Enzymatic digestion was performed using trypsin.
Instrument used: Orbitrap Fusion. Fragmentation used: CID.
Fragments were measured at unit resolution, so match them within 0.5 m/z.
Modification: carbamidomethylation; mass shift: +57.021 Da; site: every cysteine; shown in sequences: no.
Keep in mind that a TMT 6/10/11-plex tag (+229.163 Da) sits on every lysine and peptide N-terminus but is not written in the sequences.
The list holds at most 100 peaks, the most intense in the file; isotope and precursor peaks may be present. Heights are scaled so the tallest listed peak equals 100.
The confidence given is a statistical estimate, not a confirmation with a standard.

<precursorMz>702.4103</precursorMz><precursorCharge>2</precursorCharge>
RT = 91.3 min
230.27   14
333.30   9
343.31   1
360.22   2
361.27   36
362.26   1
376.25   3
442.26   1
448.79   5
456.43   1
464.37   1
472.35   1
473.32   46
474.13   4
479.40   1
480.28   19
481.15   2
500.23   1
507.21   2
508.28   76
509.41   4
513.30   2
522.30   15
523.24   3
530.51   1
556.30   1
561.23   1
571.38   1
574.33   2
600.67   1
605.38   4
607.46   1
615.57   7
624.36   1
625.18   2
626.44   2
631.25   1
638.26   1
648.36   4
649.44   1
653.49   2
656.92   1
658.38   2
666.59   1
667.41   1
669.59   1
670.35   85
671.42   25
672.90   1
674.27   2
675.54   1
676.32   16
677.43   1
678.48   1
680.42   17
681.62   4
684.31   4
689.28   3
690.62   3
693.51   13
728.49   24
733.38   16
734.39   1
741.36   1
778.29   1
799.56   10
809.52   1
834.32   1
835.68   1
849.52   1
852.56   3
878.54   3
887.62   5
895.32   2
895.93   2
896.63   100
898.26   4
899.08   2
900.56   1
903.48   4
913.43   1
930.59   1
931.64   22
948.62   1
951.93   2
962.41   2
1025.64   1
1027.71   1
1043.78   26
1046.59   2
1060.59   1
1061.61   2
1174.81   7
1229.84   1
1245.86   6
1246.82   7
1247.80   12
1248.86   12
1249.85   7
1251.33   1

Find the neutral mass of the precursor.
The expression (m/z − 1.00728) × 2 evaluates to 1402.806 Da.

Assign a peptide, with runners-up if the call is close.
MFPAGPTPK, 0.99

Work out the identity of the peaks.
y7 896.63, b2 508.28, y2 473.32, b1 361.27, y8 1043.78, y4 671.42, y5 728.49, b7 931.64, a2 480.28, b4 676.32, b5 733.38, y8^2 522.30, p-H2O^2 693.51, y6 799.56, a1 333.30, y7^2 448.79, a4 648.36, a7 903.48, y2 isotope 474.13, b2 isotope 509.41, b3 605.38, y1 376.25, y7-H2O 878.54, y3 574.33, y4-H2O 653.49, b4-H2O 658.38, y8-H2O^2 513.30, b1 isotope 362.26, b4 isotope 677.43, b5 isotope 734.39

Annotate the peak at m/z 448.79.
At m/z 448.79 the ion is y7^2, which denotes the last 7 residues (PAGPTPK), charge 2+.